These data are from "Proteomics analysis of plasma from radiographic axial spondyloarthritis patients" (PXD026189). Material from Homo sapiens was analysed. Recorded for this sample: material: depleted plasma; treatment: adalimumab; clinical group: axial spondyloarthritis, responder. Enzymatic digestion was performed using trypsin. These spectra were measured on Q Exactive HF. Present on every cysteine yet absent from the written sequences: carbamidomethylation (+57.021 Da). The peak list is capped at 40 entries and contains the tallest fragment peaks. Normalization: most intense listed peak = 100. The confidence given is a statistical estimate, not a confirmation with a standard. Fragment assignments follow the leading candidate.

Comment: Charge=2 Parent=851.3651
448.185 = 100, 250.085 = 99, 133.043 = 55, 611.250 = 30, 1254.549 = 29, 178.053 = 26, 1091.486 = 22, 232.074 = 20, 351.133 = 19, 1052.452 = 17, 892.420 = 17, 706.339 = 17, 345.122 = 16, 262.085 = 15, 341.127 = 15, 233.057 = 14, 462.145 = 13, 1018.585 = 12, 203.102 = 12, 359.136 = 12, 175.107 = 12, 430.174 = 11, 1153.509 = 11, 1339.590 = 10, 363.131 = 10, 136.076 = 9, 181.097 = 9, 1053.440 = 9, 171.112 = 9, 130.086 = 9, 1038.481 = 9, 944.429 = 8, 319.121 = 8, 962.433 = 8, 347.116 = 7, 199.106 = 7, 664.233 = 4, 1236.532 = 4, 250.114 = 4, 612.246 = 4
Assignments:
  133.04 immonium C(cam)
  136.08 immonium Y
  171.11 int. PT-CO
  175.11 a2
  181.10 int. PT-H2O
  199.11 int. PT
  203.10 b2
  232.07 y2-H2O
  250.09 y2
  262.09 int. TC
  319.12 int. CW-CO
  345.12 b3-H2O
  347.12 int. CW
  351.13 y3
  359.14 int. WDG
  363.13 b3
  430.17 y4-H2O
  448.19 y4
  462.15 int. CWD
  611.25 y5
  664.23 b5
  944.43 b8-H2O
  962.43 b8
  1038.48 y9
  1091.49 b9
  1153.51 y10
  1236.53 b10-H2O
  1254.55 b10
  1339.59 y11
Candidates:
1. TTCWDGKLEYPTCA, 99%
Modified residues: only the fixed ones
Precursor error: -1.1 ppm
Share of listed intensity explained: 80%
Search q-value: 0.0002
Stretches of unproven order: G6-L8, C13-A14